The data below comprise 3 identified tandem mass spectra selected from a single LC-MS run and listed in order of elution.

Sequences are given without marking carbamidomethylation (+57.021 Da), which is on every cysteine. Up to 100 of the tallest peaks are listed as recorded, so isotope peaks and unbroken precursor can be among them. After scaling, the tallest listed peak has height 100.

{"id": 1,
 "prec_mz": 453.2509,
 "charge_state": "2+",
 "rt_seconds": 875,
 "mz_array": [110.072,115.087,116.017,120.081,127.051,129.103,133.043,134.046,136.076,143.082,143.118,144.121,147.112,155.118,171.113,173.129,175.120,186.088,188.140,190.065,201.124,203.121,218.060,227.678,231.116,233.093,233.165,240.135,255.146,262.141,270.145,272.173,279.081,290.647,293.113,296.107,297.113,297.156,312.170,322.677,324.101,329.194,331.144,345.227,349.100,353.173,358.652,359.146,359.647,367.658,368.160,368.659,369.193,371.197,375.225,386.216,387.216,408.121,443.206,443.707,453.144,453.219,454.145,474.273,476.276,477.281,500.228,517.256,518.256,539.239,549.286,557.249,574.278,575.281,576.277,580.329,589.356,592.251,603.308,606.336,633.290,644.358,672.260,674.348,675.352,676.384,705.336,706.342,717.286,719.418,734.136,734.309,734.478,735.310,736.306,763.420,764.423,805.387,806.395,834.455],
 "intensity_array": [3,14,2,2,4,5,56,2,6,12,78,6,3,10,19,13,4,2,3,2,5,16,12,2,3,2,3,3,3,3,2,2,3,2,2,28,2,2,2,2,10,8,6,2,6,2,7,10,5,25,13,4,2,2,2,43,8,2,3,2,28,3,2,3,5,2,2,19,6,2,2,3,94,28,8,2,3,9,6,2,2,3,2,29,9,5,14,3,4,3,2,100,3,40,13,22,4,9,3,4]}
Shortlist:
- AASSLTIDK, 0.90
Mass error: +0.8 ppm; Precursor neutral mass: 904.487 Da
Peak identities: y7 763.420; a2 115.087; b2 143.082; y6 676.384; y4 476.276; y1-H2O 129.103; y7 isotope 764.423; y8 834.455; y5 589.356; b7 644.358; y1 147.112; y2 262.141; y3 375.225; y4 isotope 477.281
Probable second peptide in the scan: GLCGMGGPR [z=2] - b2 171.113; y1 175.120; y2 272.173; y3 329.194; b3 331.144; y4 386.216; y5 517.256; y6 574.278; y7 734.309

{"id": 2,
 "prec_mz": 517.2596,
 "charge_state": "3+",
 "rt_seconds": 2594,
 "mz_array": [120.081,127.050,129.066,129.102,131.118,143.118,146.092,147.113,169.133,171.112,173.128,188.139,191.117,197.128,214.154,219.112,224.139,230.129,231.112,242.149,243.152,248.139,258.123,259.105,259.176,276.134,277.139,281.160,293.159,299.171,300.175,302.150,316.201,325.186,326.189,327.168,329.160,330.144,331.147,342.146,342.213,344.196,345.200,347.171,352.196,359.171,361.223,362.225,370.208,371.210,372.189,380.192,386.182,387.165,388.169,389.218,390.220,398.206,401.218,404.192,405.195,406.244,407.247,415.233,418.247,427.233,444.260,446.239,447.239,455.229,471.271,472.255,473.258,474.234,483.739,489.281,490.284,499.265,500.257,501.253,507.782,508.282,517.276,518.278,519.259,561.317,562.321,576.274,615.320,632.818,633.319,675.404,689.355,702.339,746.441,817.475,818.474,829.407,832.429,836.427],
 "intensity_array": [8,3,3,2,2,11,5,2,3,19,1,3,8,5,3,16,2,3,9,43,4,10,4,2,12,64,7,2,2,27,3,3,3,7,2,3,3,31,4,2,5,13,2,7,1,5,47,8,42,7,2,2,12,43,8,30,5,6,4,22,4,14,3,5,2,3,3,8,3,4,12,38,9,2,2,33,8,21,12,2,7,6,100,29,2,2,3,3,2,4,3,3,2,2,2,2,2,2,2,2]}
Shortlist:
- GDLLNAHYDGYLAK, 0.90
Mass error: -0.2 ppm; Precursor neutral mass: 1548.757 Da
Peak identities: y11++ 632.818; y10++ 576.274; y11++ isotope 633.319; y7 829.407; y8++ 483.739; y1-H2O 129.102; y1 147.113; y9++ 519.259; b13++ 702.339; y12++ 689.355

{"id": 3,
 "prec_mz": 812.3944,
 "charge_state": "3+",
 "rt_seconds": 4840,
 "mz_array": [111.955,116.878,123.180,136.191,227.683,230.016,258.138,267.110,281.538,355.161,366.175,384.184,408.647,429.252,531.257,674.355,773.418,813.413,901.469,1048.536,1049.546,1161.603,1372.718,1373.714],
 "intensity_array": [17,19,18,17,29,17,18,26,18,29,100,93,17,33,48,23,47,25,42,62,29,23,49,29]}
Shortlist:
- IYDWMPEQPNIFQVEQLER, 0.90
Mass error: -0.6 ppm; Precursor neutral mass: 2434.161 Da
Peak identities: y8 1048.536; y11 1372.718; y6 773.418; y7 901.469; PEQ internal 355.161; y11 isotope 1373.714; y8 isotope 1049.546; y5 674.355; y9 1161.603

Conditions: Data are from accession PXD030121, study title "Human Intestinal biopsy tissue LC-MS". The sample derives from Homo sapiens. The sample: material: colon biopsy tissue; clinical group: severe ulcerative colitis; treatment: none (no infliximab history). The protease here was trypsin. Note that the data were acquired on Orbitrap Exploris 480 with HCD fragmentation.